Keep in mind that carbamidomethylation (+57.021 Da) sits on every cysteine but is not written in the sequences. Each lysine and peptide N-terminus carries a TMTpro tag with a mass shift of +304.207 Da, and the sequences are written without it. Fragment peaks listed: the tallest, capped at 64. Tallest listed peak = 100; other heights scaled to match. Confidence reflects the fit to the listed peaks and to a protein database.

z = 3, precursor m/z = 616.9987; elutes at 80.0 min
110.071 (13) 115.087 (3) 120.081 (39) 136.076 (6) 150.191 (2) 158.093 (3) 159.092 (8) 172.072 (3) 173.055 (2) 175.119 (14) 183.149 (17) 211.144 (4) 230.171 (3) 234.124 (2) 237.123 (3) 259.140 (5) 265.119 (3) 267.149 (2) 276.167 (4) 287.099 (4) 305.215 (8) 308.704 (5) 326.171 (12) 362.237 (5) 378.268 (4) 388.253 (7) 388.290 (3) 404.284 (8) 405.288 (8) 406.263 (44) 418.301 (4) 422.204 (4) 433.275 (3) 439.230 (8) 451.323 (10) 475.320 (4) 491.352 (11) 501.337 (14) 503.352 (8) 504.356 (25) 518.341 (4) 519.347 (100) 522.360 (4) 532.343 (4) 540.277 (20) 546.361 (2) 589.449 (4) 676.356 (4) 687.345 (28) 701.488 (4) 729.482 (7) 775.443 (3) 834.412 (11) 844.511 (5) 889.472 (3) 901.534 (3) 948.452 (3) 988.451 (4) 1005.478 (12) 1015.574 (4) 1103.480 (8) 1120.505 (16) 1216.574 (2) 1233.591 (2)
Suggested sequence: TIPIDGNFFTYTR, very high
Modifications: only the fixed ones; Molecular formula: C80[13C]7H130N18[15N]2O24; Share of listed intensity explained: 75%; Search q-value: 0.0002; Organism: Homo sapiens; Measured neutral mass: 1847.974 Da; Order not fixed by the main ion series: none
Labelled peaks: 519.347: b2; 406.263: b1; 120.081: immonium F; 687.345: y5; 540.277: y4; 183.149: int. IP-CO; 1120.505: y9; 501.337: b2-H2O; 175.119: y1; 326.171: int. PID; 1005.478: y8; 491.352: a2; 834.412: y6; 305.215: whole tag; 1103.480: y9-NH3; 439.230: y3; 729.482: b4; 136.076: immonium Y; 259.140: y2-NH3; 844.511: b5; 988.451: y8-NH3; 422.204: y3-NH3; 276.167: y2; 211.144: int. IP; 701.488: a4; 287.099: int. DGN; 378.268: a1; 1015.574: b7; 948.452: y7; 237.123: int. TY-CO; 901.534: b6; 265.119: int. TY; 158.093: y1-NH3; 172.072: int. GN; 1233.591: y10; 173.055: int. DG; 1216.574: y10-NH3

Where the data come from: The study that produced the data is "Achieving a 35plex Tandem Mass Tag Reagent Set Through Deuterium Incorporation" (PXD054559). The biological material was derived from Homo sapiens. The sample: material: cells. For digestion, trypsin was used. The technique used to fragment the peptides was HCD.